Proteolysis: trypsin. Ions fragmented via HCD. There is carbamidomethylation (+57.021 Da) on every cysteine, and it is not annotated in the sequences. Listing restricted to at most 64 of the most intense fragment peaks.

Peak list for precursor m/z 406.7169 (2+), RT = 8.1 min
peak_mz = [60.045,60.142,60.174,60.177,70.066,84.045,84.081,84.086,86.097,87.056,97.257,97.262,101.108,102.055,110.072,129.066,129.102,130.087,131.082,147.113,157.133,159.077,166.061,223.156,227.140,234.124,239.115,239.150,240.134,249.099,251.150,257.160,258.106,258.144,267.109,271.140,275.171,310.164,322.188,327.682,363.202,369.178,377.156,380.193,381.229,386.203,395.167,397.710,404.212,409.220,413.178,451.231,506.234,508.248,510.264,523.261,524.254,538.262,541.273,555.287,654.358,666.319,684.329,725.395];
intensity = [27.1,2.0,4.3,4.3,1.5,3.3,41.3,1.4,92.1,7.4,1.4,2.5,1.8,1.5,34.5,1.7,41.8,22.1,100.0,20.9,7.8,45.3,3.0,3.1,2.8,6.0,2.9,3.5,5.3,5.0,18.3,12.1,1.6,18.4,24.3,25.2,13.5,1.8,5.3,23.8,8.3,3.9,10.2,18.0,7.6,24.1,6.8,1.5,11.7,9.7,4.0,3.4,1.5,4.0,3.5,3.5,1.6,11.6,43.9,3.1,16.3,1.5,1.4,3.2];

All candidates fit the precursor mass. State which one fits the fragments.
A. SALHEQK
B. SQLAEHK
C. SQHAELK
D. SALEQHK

Best fit: A
b and y ions matched in the spectrum: 13 for A, 4 for B, 4 for C and 9 for D.

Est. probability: 99%
Peaks accounted for: 60.045 (a1), 84.045 (immonium E-H2O), 84.081 (immonium K-NH3), 86.097 (immonium L/I), 101.108 (immonium K), 102.055 (immonium E), 110.072 (immonium H), 129.102 (y1-H2O), 130.087 (y1-NH3), 131.082 (a2), 147.113 (y1), 159.077 (b2), 223.156 (internal LH-CO), 239.115 (internal HE-CO), 249.099 (internal HE-H2O), 251.150 (internal LH), 257.160 (y2-H2O), 258.106 (internal EQ), 258.144 (y2-NH3), 267.109 (internal HE), 271.140 (y4^2), 275.171 (y2), 322.188 (internal ALH), 327.682 (y5^2), 363.202 (y6^2), 377.156 (internal HEQ-H2O), 380.193 (internal LHE), 386.203 (y3-H2O), 395.167 (internal HEQ), 397.710 (p-H2O^2), 404.212 (y3), 409.220 (b4), 451.231 (internal ALHE), 508.248 (internal LHEQ), 510.264 (a5), 523.261 (y4-H2O), 538.262 (b5), 541.273 (y4), 654.358 (y5), 666.319 (b6), 725.395 (y6)